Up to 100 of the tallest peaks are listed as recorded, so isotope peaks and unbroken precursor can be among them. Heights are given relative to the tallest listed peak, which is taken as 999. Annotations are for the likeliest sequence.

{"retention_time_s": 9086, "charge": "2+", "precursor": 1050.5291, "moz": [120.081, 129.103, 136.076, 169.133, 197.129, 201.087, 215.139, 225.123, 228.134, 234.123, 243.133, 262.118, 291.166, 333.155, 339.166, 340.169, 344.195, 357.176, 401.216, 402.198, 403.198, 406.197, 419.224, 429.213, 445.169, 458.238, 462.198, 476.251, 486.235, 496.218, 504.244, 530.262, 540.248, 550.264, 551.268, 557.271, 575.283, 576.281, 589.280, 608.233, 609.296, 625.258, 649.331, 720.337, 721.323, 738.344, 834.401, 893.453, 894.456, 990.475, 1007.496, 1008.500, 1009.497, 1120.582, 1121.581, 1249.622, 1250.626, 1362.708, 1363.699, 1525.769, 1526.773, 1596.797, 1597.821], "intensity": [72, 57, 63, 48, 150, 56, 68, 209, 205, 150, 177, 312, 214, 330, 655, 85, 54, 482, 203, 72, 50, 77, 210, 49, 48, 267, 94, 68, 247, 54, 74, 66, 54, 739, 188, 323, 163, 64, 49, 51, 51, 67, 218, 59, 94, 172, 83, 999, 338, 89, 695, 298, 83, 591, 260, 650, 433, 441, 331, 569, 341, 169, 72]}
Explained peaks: 893.453 is y8; 550.264 is y5; 1007.496 is y9; 339.166 is b3-H2O; 1249.622 is y11; 1120.582 is y10; 1525.769 is y13; 357.176 is b3; 1362.708 is y12; 1250.626 is y11+i; 1526.773 is y13+i; 894.456 is y8+i; 333.155 is int NFA; 557.271 is b5-H2O; 262.118 is int NF; 1008.500 is y9+i; 458.238 is int NPFV; 1121.581 is y10+i; 486.235 is b4-H2O; 649.331 is y6; 291.166 is y3; 419.224 is y4; 225.123 is b2-H2O; 228.134 is int LN; 401.216 is y4-H2O; 551.268 is y5+i; 243.133 is b2; 738.344 is b6; 1596.797 is y14; 575.283 is b5; 234.123 is int NF-CO; 721.323 is b6-NH3; 990.475 is y9-NH3; 340.169 is b3-H2O+i; 834.401 is b7-NH3; 1009.497 is y9+2i; 406.197 is int YLE; 504.244 is b4; 120.081 is Imm-F; 402.198 is y4-NH3; 215.139 is a2; 476.251 is a4; 576.281 is b5+i; 136.076 is Imm-Y; 720.337 is b6-H2O; 129.103 is y1-H2O; 496.218 is int NFAY; 344.195 is int PFV
Proposed peptide: ELNFAYLEINPFVMQGSK
Match probability: 0.99
Modified residues: none; Formula: C97H146N22O28S; Calculated monoisotopic mass: 2099.0398 Da; Mass error: +1.8 ppm; Backbone bonds with an ion: 13 of 17

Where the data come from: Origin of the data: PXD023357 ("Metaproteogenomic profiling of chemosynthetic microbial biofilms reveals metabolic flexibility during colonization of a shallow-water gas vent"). Sample conditions: organism: microbial mat metagenome (Epsilon- and Gammaproteobacteria); material: filamentous microbial biofilm; setting: shallow-water marine gas vent, about 3 m depth; extract: total protein, Laemmli buffer and urea, in-gel trypsin digest; method: label-free nanoLC-MS/MS, C18, Q Exactive HF, data-dependent acquisition. Protease used: trypsin.